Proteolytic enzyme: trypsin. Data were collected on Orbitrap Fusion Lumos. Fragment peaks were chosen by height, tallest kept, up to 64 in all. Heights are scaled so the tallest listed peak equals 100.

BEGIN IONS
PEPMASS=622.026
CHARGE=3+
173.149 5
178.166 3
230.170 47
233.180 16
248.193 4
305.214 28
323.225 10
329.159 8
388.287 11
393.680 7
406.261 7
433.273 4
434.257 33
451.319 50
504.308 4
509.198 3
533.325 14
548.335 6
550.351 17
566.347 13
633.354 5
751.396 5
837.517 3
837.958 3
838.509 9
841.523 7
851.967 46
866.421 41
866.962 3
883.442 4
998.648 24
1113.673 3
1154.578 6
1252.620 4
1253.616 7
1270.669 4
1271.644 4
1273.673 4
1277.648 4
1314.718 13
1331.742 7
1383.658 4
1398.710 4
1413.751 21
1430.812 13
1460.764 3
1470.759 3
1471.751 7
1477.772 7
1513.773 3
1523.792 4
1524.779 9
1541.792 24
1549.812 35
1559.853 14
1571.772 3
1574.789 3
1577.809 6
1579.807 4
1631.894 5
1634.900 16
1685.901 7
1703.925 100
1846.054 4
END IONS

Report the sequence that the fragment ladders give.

The 3+ precursor at m/z 622.026 corresponds to a neutral mass of 1863.056 Da.

With water plus a proton (19.018) as the starting point, the y ladder from the C-terminus reads:
y1 451.319: +432.301 = K(+304.21)
y2 566.347: +115.028 = D
y3 998.648: +432.301 = K(+304.21)
y4 1113.673: +115.025 = D
y? 1331.742: +218.069 = perhaps A + M(+15.99), or M + S (order unknown)
y? 1430.812: +99.070 = V
Gap from the last y ion to MH+: 433.25 = E with the terminal +304.21

Starting from a proton (1.007), the b series reads from the N-terminus:
b1 434.257: +433.250 = E with the terminal +304.21
b2 533.325: +99.068 = V
b? 751.396: +218.071 = perhaps A + M(+15.99), or M + S (order unknown)
b? 866.421: +115.025 = D
b? 1413.751: +547.330 = perhaps D + K(+304.21) (order unknown)
What is left from the last b ion to MH+ less water: 432.30 = K(+304.21)

What the steps support is [TMTpro]-EV{218.071}DK[TMTpro]DK[TMTpro]; they leave the rest open.

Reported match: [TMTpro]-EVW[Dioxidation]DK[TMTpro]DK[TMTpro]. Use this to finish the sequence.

- W[Dioxidation]: calculated 218.069, observed 218.071
Total: 1863.056 Da calculated, 1863.056 Da from the precursor.

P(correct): 0.90
Ion assignments: {"305.21": "whole tag", "406.26": "a1", "434.26": "b1", "451.32": "y1", "533.33": "b2", "548.34": "y2-H2O", "566.35": "y2", "751.40": "b3", "866.42": "b4", "998.65": "y3", "1113.67": "y4", "1314.72": "y5-NH3", "1331.74": "y5", "1413.75": "b6", "1430.81": "y6"}